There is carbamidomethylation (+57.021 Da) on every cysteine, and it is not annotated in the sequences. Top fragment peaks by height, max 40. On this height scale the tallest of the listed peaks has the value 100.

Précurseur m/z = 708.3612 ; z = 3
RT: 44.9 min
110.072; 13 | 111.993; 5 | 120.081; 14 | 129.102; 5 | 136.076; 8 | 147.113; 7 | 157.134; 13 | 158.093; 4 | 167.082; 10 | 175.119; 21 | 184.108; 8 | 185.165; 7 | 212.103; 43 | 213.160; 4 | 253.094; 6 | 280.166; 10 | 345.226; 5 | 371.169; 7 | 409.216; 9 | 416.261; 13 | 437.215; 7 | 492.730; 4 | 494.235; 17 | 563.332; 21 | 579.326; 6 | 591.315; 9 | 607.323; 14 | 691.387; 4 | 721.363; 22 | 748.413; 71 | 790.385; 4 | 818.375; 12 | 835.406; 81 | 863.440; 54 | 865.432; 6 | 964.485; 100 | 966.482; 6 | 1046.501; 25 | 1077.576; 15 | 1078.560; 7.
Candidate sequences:
  AIDHGINNPNITDGQFAGLR (0.99)
Modified residues: none
Elemental formula: C91H143N29O30
Theoretical neutral mass: 2122.0556 Da
Precursor error: +2.9 ppm
Explained intensity: 85%
Neutral mass: 2122.062 Da
Residues whose order the peaks leave open: A1-H4, P9-N10, G18-L19
Annotation: immonium H at 110.072; immonium F at 120.081; a(2) at 157.134; y(1)-17 at 158.093; y(1) at 175.119; int NP-28 at 184.108; int NP at 212.103; int DH at 253.094; y(3) at 345.226; y(4) at 416.261; b(4) at 437.215; b(5) at 494.235; y(5) at 563.332; a(6) at 579.326; b(6) at 607.323; y(6) at 691.387; b(7) at 721.363; y(7) at 748.413; b(8)-17 at 818.375; b(8) at 835.406; y(8) at 863.440; y(9) at 964.485; b(19)-17^2 at 966.482; b(10) at 1046.501; y(10) at 1077.576

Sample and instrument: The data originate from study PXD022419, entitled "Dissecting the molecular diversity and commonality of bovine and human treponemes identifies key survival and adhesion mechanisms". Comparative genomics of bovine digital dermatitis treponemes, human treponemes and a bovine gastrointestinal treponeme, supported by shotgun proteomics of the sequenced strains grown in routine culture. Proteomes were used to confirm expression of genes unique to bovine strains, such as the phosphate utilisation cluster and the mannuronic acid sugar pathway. The sample: organism: Treponema pedis; material: cell pellet. enzyme=trypsin. Measured on Q Exactive.